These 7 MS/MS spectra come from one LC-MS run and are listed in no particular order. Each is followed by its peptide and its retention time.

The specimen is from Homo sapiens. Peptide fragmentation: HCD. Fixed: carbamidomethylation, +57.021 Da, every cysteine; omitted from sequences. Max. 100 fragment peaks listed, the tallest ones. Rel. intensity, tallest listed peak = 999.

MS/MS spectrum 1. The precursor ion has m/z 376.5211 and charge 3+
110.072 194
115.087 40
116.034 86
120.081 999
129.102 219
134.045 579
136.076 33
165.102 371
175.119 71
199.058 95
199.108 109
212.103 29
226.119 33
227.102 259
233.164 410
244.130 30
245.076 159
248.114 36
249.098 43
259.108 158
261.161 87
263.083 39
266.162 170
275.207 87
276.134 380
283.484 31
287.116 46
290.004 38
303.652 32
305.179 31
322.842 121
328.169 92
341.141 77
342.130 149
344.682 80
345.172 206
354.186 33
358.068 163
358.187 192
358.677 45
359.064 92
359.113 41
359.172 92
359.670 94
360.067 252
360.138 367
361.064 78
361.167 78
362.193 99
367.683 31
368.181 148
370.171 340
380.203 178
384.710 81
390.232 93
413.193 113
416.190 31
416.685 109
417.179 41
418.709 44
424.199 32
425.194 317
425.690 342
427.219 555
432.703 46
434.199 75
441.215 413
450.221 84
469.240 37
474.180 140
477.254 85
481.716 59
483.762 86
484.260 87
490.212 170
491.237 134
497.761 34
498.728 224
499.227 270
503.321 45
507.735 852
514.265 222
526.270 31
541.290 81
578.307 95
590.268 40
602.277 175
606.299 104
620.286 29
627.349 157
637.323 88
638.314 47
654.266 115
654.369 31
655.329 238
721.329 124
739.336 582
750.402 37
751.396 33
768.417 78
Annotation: 134.045 -> y1 +D | 263.083 -> y2 +E | 360.138 -> y3 +P | 474.180 -> y4 +N | 602.277 -> y5 +K | 739.336 -> y6 +H | 370.171 -> y6 2+ | 434.199 -> y7 2+ +Q | 507.735 -> y8 2+ +F | 261.161 -> b2 +LF | 526.270 -> b4 +QH | 654.369 -> b5 +K | 768.417 -> b6 +N | 384.710 -> b6 2+ | 497.761 -> b8 2+ +PE | 116.034 -> y1-H2O | 245.076 -> y2-H2O | 342.130 -> y3-H2O | 721.329 -> y6-H2O | 361.167 -> y6-H2O 2+ | 425.194 -> y7-H2O 2+ | 425.690 -> y7-NH3 2+ | 498.728 -> y8-H2O 2+ | 499.227 -> y8-NH3 2+ | 750.402 -> b6-H2O | 751.396 -> b6-NH3 | 233.164 -> a2 | 199.108 -> internal-PE-CO | 212.103 -> internal-NP | 227.102 -> internal-PE | 266.162 -> internal-HK | 276.134 -> internal-FQ | 380.203 -> internal-HKN | 413.193 -> internal-FQH | 469.240 -> internal-KNPE | 477.254 -> internal-HKNP | 541.290 -> internal-FQHK | 110.072 -> immonium H | 120.081 -> immonium F
Leading candidate: LFQHKNPED
Probability: 0.99
Eluted at 30.5 min

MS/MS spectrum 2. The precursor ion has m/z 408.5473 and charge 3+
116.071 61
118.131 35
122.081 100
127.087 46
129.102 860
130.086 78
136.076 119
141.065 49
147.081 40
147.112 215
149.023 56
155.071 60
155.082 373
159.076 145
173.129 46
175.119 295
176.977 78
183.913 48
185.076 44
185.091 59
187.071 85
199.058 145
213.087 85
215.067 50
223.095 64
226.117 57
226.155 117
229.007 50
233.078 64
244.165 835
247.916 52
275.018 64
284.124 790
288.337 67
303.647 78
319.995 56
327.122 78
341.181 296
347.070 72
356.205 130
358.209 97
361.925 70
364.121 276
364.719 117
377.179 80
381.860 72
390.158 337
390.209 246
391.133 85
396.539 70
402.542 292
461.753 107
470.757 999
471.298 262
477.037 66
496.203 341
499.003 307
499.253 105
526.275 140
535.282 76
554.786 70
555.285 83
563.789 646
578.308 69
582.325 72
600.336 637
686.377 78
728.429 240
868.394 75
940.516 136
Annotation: 147.112 -> y1 +K | 244.165 -> y2 +P | 358.209 -> y3 +N | 471.298 -> y4 +L | 600.336 -> y5 +E | 728.429 -> y6 +K | 364.719 -> y6 2+ | 940.516 -> y8 +PD | 470.757 -> y8 2+ | 535.282 -> y9 2+ +E | 563.789 -> y10 2+ +G | 155.082 -> b2 +PG | 284.124 -> b3 +E | 496.203 -> b5 +PD | 377.179 -> b7 2+ +KE | 129.102 -> y1-H2O | 130.086 -> y1-NH3 | 226.155 -> y2-H2O | 341.181 -> y3-NH3 | 582.325 -> y5-H2O | 356.205 -> y6-NH3 2+ | 461.753 -> y8-H2O 2+ | 526.275 -> y9-H2O 2+ | 554.786 -> y10-H2O 2+ | 555.285 -> y10-NH3 2+ | 303.647 -> b6-H2O 2+ | 127.087 -> a2 | 402.542 -> precursor-H2O 3+ | 159.076 -> internal-GE-CO | 185.091 -> internal-PD-CO | 187.071 -> internal-GE | 213.087 -> internal-PD
Leading candidate: PGEPDKELNPK
Probability: 0.99
Eluted at 29.6 min

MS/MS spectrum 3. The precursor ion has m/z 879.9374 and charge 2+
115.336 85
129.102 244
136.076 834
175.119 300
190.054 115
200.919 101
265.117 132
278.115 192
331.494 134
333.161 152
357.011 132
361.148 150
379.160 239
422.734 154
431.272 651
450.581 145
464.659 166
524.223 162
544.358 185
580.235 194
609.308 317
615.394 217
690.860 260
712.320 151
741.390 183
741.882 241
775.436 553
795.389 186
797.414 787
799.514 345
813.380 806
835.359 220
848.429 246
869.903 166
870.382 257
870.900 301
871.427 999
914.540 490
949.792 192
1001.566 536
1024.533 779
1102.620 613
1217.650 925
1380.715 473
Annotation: 175.119 -> y1 +R | 431.272 -> y3 +KQ | 544.358 -> y4 +I | 615.394 -> y5 +A | 799.514 -> y7 +LA | 914.540 -> y8 +D | 1001.566 -> y9 +S | 1102.620 -> y10 +T | 1217.650 -> y11 +D | 1380.715 -> y12 +Y | 690.860 -> y12 2+ | 741.390 -> y13 2+ +T | 278.115 -> b3 +GGY | 379.160 -> b4 +T | 361.148 -> b4-H2O | 871.427 -> precursor-NH3 2+ | 265.117 -> internal-YT | 136.076 -> immonium Y
Leading candidate: GGYTYDTSDLAAIKQR
Probability: 0.99
Eluted at 41.3 min

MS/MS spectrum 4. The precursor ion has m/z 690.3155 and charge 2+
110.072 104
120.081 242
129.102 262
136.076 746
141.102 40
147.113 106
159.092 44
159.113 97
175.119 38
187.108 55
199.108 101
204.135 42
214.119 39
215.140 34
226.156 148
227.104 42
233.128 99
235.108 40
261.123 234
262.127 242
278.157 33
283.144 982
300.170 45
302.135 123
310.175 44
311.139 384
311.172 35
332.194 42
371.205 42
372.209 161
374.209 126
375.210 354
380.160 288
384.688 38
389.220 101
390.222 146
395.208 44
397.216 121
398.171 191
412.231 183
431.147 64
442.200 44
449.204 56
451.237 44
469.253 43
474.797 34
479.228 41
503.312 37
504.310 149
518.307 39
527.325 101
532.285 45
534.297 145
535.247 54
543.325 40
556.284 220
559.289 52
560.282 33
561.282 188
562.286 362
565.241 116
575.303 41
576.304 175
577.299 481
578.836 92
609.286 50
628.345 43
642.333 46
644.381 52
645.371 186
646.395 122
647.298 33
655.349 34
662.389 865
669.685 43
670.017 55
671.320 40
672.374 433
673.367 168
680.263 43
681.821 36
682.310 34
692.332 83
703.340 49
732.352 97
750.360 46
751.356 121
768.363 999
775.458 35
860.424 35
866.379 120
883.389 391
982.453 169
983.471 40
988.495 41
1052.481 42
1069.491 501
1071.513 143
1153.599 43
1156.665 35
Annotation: 147.113 -> y1 +K | 204.135 -> y2 +G | 332.194 -> y3 +Q | 469.253 -> y4 +H | 556.284 -> y5 +S | 671.320 -> y6 +D | 768.363 -> y7 +P | 384.688 -> y7 2+ | 883.389 -> y8 +D | 442.200 -> y8 2+ | 982.453 -> y9 +V | 1069.491 -> y10 +S | 535.247 -> y10 2+ | 311.139 -> b2 +YF | 398.171 -> b3 +S | 129.102 -> y1-H2O | 187.108 -> y2-NH3 | 750.360 -> y7-H2O | 866.379 -> y8-NH3 | 1052.481 -> y10-NH3 | 380.160 -> b3-H2O | 479.228 -> b4-H2O | 283.144 -> a2 | 235.108 -> internal-FS | 302.135 -> internal-SVD | 449.204 -> internal-FSVD | 565.241 -> internal-PDSHQ | 110.072 -> immonium H | 120.081 -> immonium F | 136.076 -> immonium Y
Leading candidate: YFSVDPDSHQGK
Probability: 0.99
Eluted at 42.8 min

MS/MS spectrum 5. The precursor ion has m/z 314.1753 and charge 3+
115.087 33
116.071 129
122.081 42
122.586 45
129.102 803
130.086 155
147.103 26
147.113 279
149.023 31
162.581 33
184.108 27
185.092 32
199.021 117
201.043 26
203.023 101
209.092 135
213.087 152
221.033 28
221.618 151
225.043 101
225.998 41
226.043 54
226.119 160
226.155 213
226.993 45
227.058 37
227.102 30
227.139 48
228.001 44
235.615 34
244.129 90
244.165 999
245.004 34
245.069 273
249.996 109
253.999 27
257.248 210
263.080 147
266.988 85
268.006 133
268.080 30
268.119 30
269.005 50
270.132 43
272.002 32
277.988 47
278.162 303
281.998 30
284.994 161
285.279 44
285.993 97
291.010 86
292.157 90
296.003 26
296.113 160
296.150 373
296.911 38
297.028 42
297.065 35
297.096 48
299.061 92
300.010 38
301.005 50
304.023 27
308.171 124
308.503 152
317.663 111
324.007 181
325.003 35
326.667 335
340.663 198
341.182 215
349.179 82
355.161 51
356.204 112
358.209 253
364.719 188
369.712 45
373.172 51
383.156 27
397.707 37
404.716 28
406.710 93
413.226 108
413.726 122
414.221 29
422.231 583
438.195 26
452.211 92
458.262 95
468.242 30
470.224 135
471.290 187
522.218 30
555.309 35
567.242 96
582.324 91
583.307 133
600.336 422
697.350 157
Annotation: 147.113 -> y1 +K | 244.165 -> y2 +P | 122.586 -> y2 2+ | 358.209 -> y3 +N | 471.290 -> y4 +L | 600.336 -> y5 +E | 364.719 -> y6 2+ +K | 422.231 -> y7 2+ +D | 213.087 -> b2 +PD | 341.182 -> b3 +K | 470.224 -> b4 +E | 235.615 -> b4 2+ | 583.307 -> b5 +L | 292.157 -> b5 2+ | 697.350 -> b6 +N | 349.179 -> b6 2+ | 397.707 -> b7 2+ +P | 129.102 -> y1-H2O | 130.086 -> y1-NH3 | 226.155 -> y2-H2O | 227.139 -> y2-NH3 | 582.324 -> y5-H2O | 356.204 -> y6-NH3 2+ | 413.226 -> y7-H2O 2+ | 162.581 -> b3-NH3 2+ | 452.211 -> b4-H2O | 227.102 -> b4-NH3 2+ | 340.663 -> b6-NH3 2+ | 185.092 -> a2 | 555.309 -> a5 | 308.171 -> precursor-H2O 3+ | 244.129 -> internal-DK | 355.161 -> internal-DKE-H2O | 373.172 -> internal-DKE
Leading candidate: PDKELNPK
Probability: 0.99
Eluted at 26.1 min

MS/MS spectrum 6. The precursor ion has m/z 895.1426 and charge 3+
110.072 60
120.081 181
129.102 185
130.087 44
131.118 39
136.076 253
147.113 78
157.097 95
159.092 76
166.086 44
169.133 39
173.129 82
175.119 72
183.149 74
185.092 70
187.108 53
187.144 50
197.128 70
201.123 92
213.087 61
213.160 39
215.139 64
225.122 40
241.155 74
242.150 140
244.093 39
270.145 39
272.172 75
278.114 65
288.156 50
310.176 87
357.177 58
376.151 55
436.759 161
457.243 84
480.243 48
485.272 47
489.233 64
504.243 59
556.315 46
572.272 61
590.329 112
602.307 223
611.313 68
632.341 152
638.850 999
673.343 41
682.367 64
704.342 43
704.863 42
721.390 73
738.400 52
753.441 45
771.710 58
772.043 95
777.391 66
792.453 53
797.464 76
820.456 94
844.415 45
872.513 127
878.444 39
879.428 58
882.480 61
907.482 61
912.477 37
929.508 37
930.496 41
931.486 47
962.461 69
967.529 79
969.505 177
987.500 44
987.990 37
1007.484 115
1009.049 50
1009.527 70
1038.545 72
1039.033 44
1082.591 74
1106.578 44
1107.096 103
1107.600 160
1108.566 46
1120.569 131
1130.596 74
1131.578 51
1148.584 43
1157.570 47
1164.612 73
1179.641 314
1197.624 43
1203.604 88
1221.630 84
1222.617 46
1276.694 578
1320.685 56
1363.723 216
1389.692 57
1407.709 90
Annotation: 147.113 -> y1 +K | 310.176 -> y2 +Y | 457.243 -> y3 +F | 556.315 -> y4 +V | 912.477 -> y7 +DLQ | 969.505 -> y8 +G | 1082.591 -> y9 +I | 1179.641 -> y10 +P | 590.329 -> y10 2+ | 1276.694 -> y11 +P | 638.850 -> y11 2+ | 1363.723 -> y12 +S | 682.367 -> y12 2+ | 242.150 -> b2 +LQ | 357.177 -> b3 +D | 485.272 -> b4 +K | 632.341 -> b5 +F | 844.415 -> b7 +PD | 1007.484 -> b8 +Y | 504.243 -> b8 2+ | 1120.569 -> b9 +L | 611.313 -> b10 2+ +T | 1320.685 -> b11 +V | 1407.709 -> b12 +S | 129.102 -> y1-H2O | 130.087 -> y1-NH3 | 270.145 -> y4-NH3 2+ | 225.122 -> b2-NH3 | 1203.604 -> b10-H2O | 602.307 -> b10-H2O 2+ | 157.097 -> internal-SP-CO | 173.129 -> internal-TV-CO | 185.092 -> internal-SP | 187.108 -> internal-VS | 187.144 -> internal-LT-CO | 197.128 -> internal-LT-H2O | 201.123 -> internal-TV | 213.087 -> internal-PD | 215.139 -> internal-LT | 244.093 -> internal-QD | 288.156 -> internal-TVS | 376.151 -> internal-PDY | 480.243 -> internal-PPIGD | 489.233 -> internal-PDYL | 120.081 -> immonium F | 136.076 -> immonium Y
Leading candidate: LQDKFPDYLTVSPPIGDLQVFYK
Probability: 0.99
Eluted at 61.3 min

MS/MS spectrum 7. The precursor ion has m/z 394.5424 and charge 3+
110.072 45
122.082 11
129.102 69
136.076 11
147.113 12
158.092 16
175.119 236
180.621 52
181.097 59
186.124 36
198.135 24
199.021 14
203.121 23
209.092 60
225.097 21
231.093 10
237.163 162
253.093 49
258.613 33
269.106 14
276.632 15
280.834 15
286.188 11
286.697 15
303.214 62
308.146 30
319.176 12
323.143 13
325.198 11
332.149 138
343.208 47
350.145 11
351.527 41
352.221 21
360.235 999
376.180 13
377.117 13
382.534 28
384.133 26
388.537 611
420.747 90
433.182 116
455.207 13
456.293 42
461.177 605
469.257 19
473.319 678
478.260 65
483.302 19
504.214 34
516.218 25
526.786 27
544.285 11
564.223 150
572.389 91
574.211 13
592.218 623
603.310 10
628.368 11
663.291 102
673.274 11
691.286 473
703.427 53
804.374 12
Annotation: 175.119 -> y1 +R | 303.214 -> y2 +K | 360.235 -> y3 +G | 180.621 -> y3 2+ | 473.319 -> y4 +L | 237.163 -> y4 2+ | 572.389 -> y5 +V | 286.697 -> y5 2+ | 703.427 -> y6 +M | 352.221 -> y6 2+ | 420.747 -> y7 2+ +H | 280.834 -> y7 3+ | 478.260 -> y8 2+ +D | 319.176 -> y8 3+ | 526.786 -> y9 2+ +P | 351.527 -> y9 3+ | 158.092 -> y1-NH3 | 286.188 -> y2-NH3 | 343.208 -> y3-NH3 | 456.293 -> y4-NH3 | 469.257 -> y8-H2O 2+ | 209.092 -> b2-H2O | 461.177 -> b4-H2O | 231.093 -> b4-H2O 2+ | 592.218 -> b5-H2O | 691.286 -> b6-H2O | 804.374 -> b7-H2O | 388.537 -> precursor-H2O 3+ | 186.124 -> internal-GK | 225.097 -> internal-DH-CO | 253.093 -> internal-DH | 269.106 -> internal-HM | 350.145 -> internal-PDH | 384.133 -> internal-DHM | 110.072 -> immonium H
Leading candidate: EPDHMVLGKR
Probability: 0.99
Eluted at 32.3 min